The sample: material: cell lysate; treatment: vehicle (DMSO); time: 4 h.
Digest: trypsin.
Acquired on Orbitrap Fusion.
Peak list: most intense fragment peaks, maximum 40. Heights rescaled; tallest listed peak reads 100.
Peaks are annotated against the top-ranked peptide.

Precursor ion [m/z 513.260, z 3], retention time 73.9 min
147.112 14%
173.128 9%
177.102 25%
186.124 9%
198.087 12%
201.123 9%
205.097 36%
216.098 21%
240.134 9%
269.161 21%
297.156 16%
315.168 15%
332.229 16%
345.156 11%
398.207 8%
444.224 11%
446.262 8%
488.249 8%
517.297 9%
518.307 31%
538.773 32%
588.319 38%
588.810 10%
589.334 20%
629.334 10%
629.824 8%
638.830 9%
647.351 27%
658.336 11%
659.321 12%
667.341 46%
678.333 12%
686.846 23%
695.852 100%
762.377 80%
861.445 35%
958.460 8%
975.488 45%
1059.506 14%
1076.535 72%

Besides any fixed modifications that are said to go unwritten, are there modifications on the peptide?
No, there is none to report.

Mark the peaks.
147.112  y1
173.128  internal TV-CO
177.102  a2
186.124  internal GK
198.087  internal TN-H2O
201.123  internal TV
205.097  b2
216.098  internal TN
297.156  internal VTN-H2O
315.168  internal VTN
332.229  y3
345.156  b4-H2O
444.224  b5-H2O
488.249  y8 2+
518.307  y4
538.773  y9 2+
629.334  y5-H2O
629.824  y11-H2O 2+
638.830  y11 2+
647.351  y5
658.336  y12-H2O 2+
659.321  b7-H2O
667.341  y12 2+
686.846  y13-H2O 2+
695.852  y13 2+
762.377  y6
861.445  y7
958.460  y8-NH3
975.488  y8
1059.506  y9-NH3
1076.535  y9

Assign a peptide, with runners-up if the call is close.
* FGGTVTNVDEWGKK 0.99

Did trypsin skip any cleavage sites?
Missed cleavage count: 1; located after K13.

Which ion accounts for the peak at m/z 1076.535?
The ion y9 gives the peak at m/z 1076.535; it corresponds to the last 9 residues (TNVDEWGKK), charge 1+.

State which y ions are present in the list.
y1, y3, y4, y5, y6, y7, y8, y9, y11, y12 and y13.

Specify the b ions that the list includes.
b2.